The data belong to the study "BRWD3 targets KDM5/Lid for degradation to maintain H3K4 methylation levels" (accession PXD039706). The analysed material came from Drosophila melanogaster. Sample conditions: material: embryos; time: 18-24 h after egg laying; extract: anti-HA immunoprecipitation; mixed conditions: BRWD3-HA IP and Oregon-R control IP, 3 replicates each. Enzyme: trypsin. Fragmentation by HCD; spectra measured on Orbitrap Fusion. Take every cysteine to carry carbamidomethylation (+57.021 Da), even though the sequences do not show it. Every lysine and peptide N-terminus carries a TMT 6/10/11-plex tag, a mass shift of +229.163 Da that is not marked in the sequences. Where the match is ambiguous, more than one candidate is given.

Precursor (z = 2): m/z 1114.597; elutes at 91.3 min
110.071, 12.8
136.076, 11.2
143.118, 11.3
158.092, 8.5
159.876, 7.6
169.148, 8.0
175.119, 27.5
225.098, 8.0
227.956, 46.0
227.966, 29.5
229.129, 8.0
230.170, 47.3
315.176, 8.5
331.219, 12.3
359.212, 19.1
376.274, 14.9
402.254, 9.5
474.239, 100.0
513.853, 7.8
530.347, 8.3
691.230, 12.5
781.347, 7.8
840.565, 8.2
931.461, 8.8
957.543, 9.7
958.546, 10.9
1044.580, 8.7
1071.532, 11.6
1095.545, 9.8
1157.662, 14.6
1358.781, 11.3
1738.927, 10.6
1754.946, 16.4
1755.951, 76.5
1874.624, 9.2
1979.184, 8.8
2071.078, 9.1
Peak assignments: y1-NH3 at 158.092; y1 at 175.119; y2-NH3 at 229.129; tag ion at 230.170; a1 at 331.219; b1 at 359.212; b2 at 474.239; y11 at 957.543; y11 iso1 at 958.546; y12 at 1044.580; b7 at 1071.532; y13 at 1157.662; y18 at 1754.946
Best hit: EDPWNSIISGAATGGILAAR
Posterior probability: 90%
Calculated monoisotopic mass: 2227.1800 Da; Explained intensity: 45%; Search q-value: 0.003; Measured neutral mass: 2227.179 Da; Stretches of unproven order: P3-I7, G10-A19